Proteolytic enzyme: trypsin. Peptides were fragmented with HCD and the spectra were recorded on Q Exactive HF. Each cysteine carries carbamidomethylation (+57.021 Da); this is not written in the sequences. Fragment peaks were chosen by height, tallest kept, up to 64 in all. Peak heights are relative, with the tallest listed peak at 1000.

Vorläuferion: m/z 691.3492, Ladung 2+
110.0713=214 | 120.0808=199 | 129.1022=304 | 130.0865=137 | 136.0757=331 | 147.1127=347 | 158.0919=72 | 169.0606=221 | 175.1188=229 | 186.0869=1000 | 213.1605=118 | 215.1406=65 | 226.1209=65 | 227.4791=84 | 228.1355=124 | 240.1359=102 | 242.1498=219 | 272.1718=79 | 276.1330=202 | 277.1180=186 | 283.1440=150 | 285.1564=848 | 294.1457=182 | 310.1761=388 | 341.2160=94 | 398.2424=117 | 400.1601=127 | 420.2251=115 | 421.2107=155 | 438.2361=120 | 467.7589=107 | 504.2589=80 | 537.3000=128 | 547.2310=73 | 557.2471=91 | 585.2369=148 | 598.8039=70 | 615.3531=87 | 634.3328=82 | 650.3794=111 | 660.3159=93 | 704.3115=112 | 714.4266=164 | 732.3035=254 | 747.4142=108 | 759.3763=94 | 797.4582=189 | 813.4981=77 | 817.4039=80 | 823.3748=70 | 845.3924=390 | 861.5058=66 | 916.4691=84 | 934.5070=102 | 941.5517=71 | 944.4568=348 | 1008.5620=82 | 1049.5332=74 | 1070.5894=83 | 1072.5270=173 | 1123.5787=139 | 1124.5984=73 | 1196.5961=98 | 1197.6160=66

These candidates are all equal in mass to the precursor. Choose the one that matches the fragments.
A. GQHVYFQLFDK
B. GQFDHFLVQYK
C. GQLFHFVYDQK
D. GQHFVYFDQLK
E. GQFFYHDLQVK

B, peptide GQFDHFLVQYK.

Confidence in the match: confident, 99%
Matched peaks: imm H (110.0713), imm F (120.0808), y1-H2O (129.1022), y1-NH3 (130.0865), imm Y (136.0757), y1 (147.1127), a2 (158.0919), b2-NH3 (169.0606), b2 (186.0869), int LV (213.1605), int QF (276.1330), y2 (310.1761), int LVQ (341.2160), int FDH (400.1601), y3-H2O (420.2251), y3-NH3 (421.2107), y3 (438.2361), y7²⁺ (467.7589), y4 (537.3000), int FDHF (547.2310), a5 (557.2471), b5 (585.2369), y9²⁺ (598.8039), y5 (650.3794), a6 (704.3115), b6 (732.3035), y6 (797.4582), b7 (845.3924), y7 (934.5070), b8 (944.4568), y8 (1049.5332), b9 (1072.5270), y9 (1196.5961)